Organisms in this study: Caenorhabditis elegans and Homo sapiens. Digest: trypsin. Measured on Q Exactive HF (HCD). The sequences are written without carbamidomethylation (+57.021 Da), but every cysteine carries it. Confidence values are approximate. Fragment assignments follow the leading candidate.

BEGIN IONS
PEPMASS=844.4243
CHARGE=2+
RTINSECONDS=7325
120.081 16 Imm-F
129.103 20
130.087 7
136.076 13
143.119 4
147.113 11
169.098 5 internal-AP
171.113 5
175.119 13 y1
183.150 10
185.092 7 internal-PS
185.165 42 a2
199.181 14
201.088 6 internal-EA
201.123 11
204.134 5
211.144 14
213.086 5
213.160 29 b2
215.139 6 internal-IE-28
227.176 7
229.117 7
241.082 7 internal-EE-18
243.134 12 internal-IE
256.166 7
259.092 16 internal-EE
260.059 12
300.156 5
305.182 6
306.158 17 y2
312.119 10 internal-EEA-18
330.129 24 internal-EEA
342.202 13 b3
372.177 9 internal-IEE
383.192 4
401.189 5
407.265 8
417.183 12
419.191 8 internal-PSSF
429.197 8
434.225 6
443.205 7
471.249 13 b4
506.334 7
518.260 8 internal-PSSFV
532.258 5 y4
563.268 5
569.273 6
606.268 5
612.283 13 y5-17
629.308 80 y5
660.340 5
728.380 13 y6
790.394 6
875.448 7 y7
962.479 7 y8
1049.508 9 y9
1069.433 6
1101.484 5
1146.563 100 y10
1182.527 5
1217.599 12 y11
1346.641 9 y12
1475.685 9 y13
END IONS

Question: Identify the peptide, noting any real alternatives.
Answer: VIEEAPSSFVPPEMR
Conf.: 0.99

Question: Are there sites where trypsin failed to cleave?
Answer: No, none.

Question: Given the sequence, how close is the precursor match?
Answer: Expected m/z 844.4216; deviation +3.2 ppm.

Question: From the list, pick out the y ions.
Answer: y1, y2, y4, y5, y6, y7, y8, y9, y10, y11, y12 and y13.

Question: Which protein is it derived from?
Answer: Propionyl-CoA carboxylase alpha chain, mitochondrial (pcca-1, Q19842, Caenorhabditis elegans), residues 285 to 299.